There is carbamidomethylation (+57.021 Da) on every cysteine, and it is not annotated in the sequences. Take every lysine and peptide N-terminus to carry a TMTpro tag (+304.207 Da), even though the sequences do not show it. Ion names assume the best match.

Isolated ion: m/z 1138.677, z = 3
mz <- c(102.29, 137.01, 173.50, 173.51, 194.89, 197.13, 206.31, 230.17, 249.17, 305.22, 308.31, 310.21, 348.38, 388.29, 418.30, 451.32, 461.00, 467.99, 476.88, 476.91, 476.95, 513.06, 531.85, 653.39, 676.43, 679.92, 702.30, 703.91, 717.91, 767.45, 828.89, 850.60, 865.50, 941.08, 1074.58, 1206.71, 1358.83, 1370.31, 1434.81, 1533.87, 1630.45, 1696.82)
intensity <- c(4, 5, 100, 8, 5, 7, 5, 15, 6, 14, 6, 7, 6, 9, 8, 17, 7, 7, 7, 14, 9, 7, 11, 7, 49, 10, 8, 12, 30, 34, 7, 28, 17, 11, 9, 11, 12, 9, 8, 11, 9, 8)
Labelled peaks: y1 +K (451.32), y3 +PQ (676.43), y6 +SYK (1358.83), y6²⁺ (679.92), y11²⁺ (941.08), b1 +L (418.30), b2 +K (850.60), b4²⁺ +PD (531.85), b7²⁺ +EGG (653.39), b8 +E (1434.81), b8²⁺ (717.91), b9 +V (1533.87), b9²⁺ (767.45), b11²⁺ +PV (865.50), internal VP (197.13), internal PVL (310.21), intact tag (305.22)
Best match: LKPDEGGEVPVLNVSYKPQK [99%]
Mods: only the fixed ones | Chemical formula: C131[13C]28H261N29[15N]8O43 | Calculated monoisotopic mass: 3413.0076 Da | Backbone bonds with an ion: 10 of 19 | Protein's organism: Mus musculus | Order not shown by the fragments: P3-D4, E5-G7, P10-V11, L12-V14, S15-K17, P18-Q19

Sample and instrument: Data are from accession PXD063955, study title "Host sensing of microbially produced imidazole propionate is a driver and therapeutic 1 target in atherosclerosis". Species sampled: Mus musculus. The proteins were cleaved with trypsin. The peptide ions were fragmented by HCD; the mass spectrometer was Orbitrap Fusion.